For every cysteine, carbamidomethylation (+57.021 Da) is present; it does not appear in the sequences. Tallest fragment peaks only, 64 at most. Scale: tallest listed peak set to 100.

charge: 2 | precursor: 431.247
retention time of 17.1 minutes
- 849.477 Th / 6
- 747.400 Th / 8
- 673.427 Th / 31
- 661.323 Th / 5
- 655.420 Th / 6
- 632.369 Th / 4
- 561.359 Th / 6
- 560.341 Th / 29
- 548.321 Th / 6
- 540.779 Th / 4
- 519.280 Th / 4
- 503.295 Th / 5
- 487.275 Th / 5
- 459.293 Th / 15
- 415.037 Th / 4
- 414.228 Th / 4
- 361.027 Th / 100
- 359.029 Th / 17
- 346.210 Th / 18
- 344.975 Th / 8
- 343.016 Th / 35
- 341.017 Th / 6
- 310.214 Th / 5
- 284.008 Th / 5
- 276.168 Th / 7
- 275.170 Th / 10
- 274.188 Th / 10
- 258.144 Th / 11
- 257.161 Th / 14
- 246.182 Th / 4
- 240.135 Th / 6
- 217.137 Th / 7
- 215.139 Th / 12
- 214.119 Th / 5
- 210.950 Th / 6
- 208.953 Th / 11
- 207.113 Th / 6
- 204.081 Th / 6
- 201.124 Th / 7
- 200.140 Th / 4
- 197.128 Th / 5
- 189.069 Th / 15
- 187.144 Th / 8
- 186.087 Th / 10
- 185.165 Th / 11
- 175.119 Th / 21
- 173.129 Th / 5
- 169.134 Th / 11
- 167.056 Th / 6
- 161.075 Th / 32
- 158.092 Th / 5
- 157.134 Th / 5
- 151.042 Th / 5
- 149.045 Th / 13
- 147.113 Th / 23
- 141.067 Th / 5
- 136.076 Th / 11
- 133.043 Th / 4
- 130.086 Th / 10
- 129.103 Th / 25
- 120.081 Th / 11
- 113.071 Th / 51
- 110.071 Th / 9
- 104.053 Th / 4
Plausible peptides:
* GMLTLAQK, confident, 99%
Elemental formula: C37H68N10O11S | Theoretical neutral mass: 860.4790 Da | Share of listed intensity explained: 32% | Cleavages seen: 6 of 7 | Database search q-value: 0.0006 | Protein match: N-acetyltransferase domain-containing protein (VC_A0574, Q9KM15) | Measured neutral mass: 860.479 Da | Order taken from the database: G1-M2
Assigned peaks:
147.113	y1
275.170	y2
346.210	y3
459.293	y4
560.341	y5
673.427	y6
189.069	b2
129.103	y1-H2O
130.086	y1-NH3
257.161	y2-H2O
258.144	y2-NH3
655.420	y6-H2O
161.075	a2
104.053	immonium M

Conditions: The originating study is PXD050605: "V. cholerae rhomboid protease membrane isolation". The origin of the sample is Vibrio cholerae O1 biovar El Tor str. N16961. Sample conditions: strain: N16961; material: membrane fraction; fraction: gel band 10. enzyme=trypsin. MS used: Orbitrap Fusion Lumos.